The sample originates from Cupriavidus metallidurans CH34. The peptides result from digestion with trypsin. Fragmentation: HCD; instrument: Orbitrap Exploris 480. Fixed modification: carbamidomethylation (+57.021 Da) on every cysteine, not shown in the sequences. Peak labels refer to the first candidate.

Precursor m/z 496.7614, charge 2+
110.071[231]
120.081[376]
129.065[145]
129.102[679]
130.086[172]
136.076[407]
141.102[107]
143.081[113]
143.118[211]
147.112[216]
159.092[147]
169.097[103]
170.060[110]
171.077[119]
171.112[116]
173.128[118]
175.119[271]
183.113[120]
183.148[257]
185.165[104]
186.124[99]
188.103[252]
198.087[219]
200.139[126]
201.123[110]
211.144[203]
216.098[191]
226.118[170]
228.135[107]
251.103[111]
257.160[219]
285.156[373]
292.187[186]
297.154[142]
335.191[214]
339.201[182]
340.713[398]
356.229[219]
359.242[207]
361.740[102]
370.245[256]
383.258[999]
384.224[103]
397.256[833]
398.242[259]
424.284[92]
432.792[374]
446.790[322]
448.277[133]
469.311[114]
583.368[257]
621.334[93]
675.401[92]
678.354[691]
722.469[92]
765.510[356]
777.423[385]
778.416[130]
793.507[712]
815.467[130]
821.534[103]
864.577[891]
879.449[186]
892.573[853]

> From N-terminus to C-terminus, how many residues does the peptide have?
Peptide length = 9 residues.

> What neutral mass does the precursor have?
(m/z − 1.00728) × 2 = 991.508 Da.

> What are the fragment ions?
175.119 y1 +R, 359.242 y3 +AL, 621.334 y5 +FD, 678.354 y6 +G, 777.423 y7 +V, 216.098 b2 +NT, 198.087 b2-H2O, 297.154 b3-H2O, 188.103 a2, 120.081 imm F

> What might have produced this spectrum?
* NTVGFDALR, 99%

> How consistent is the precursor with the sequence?
Expected m/z 496.7616; deviation -0.4 ppm.